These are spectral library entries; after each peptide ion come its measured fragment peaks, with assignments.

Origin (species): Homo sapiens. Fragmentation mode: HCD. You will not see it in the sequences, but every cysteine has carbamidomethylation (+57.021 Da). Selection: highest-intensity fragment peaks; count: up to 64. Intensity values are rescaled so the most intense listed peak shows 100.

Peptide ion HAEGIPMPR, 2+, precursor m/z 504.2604
110.065   4
110.072   100 immonium H
115.088   7
120.082   11
129.103   24
130.087   4
136.077   11
136.088   11
138.067   4
140.083   5
147.114   8
149.046   14
155.082   4
158.093   9 y1-NH3
164.083   8
166.062   3
172.114   9
175.120   29 y1
181.110   38 a2
183.150   3
192.078   8
201.089   14 int. AE
201.125   16
204.135   22
209.105   100 b2
212.141   11
221.087   8
226.120   8
229.120   10
235.108   18
238.120   12
245.114   4
255.147   46 y2-NH3
258.112   4 int. AEG
272.126   4
272.173   47 y2
281.053   40
282.052   14
299.064   40
302.126   4
303.217   5
317.222   19
320.138   36 b3-H2O
344.979   9
395.167   5 b4
400.987   11
416.041   4
480.275   13
483.245   9 y4-NH3
500.268   63 y4
508.254   15 b5
512.201   5
517.278   21
551.326   24
662.354   10
670.373   67 y6
680.371   10
758.413   4
759.415   9
778.383   13
781.407   11 y7-H2O
799.420   82 y7
870.456   67 y8
895.427   9
How sure: confident

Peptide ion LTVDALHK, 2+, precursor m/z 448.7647
110.072   21 immonium H
120.081   4
125.108   6
129.103   10 y1-H2O
130.087   7 y1-NH3
142.123   25
145.032   2
147.113   12 y1
149.024   7
149.045   2
152.108   12
156.078   6
167.056   6
168.057   3
169.053   3
169.134   9
173.129   15 int. TV-CO
175.120   4
183.114   2 int. TV-H2O
185.165   10
187.145   57 a2
197.129   14 b2-H2O
201.124   6 int. TV
215.104   4 int. VD
215.140   40 b2
251.151   5 int. LH
266.162   21 y2-H2O
284.173   39 y2
286.141   5 int. VDA
296.199   5 b3-H2O
316.153   2 int. TVD
322.189   4 int. ALH
335.177   3
341.699   8 y6 2+
343.017   2
344.019   3
359.031   3
360.030   13
361.028   28
362.027   49
363.025   20
369.227   3
387.188   3 int. TVDA
392.223   12 y7 2+
397.259   7 y3
409.221   4
432.088   5
437.216   9 int. DALH
439.760   5 p-H2O 2+
468.296   25 y4
482.262   3 b5-H2O
508.292   10
536.285   17
554.298   7
565.310   6 y5-H2O
566.303   2
583.322   52 y5
637.333   5
655.350   3
664.379   9 y6-H2O
682.391   100 y6
765.425   7 y7-H2O
783.438   56 y7
793.422   10
How sure: confident